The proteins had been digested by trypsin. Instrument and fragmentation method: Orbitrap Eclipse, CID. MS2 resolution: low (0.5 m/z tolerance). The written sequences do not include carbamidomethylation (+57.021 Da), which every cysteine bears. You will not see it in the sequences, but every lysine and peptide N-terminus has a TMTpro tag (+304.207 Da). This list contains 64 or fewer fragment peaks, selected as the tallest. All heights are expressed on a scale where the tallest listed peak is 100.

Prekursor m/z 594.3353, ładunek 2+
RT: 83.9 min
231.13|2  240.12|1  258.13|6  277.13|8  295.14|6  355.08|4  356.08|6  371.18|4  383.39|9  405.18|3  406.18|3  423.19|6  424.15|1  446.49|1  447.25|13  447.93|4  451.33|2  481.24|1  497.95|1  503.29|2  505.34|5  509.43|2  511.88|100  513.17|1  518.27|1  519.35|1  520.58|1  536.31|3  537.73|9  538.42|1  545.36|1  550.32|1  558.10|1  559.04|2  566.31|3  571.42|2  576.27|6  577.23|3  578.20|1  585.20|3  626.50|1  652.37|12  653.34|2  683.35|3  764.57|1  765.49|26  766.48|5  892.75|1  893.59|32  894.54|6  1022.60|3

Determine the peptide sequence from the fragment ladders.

The precursor at m/z 594.3353, charge 2+, has a neutral mass of 1186.656 Da.

y fragments, read from the C-terminus, starting with one water and one proton (19.018):
y2 295.14: +276.12 = a mass that would fit E + F, or E + M(+15.99), or L/I + Y
y3 423.19: +128.05 = Q
y4 536.31: +113.12 = L/I
y5 683.35: +147.04 = F
Between the last y ion and the whole peptide (MH+): 504.31 = a mass that would fit A + E, or L/I + S, or T + V, after taking off the terminal +304.21

b series read N-terminus first; origin at a proton (1.007):
b2 505.34: +504.33 = a mass that would fit A + E, or L/I + S, or T + V, after taking off the terminal +304.21
b3 652.37: +147.03 = F
b4 765.49: +113.12 = L/I
b5 893.59: +128.10 = Q
b6 1022.60: +129.01 = E
Interval from the last b ion to the full peptide (MH+ less H2O): 147.05 = F

What the steps support is [gap 504.33]FLQEF; they leave the rest open. Each L may be isoleucine.

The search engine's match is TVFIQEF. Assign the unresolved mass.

[TMTpro]-TV weighs 504.323, for the gap of 504.33.
Whole peptide: calculated 1186.656 Da, measured 1186.656.

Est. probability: 99%
Peak identities: 893.59 b5+ | 765.49 b4+ | 652.37 b3+ | 277.13 y2-H2O+ | 423.19 y3+ | 894.54 b5+ isotope | 295.14 y2+ | 505.34 b2+ | 766.48 b4+ isotope | 536.31 y4+ | 683.35 y5+ | 405.18 y3-H2O+ | 1022.60 b6+ | 653.34 b3+ isotope | 424.15 y3+ isotope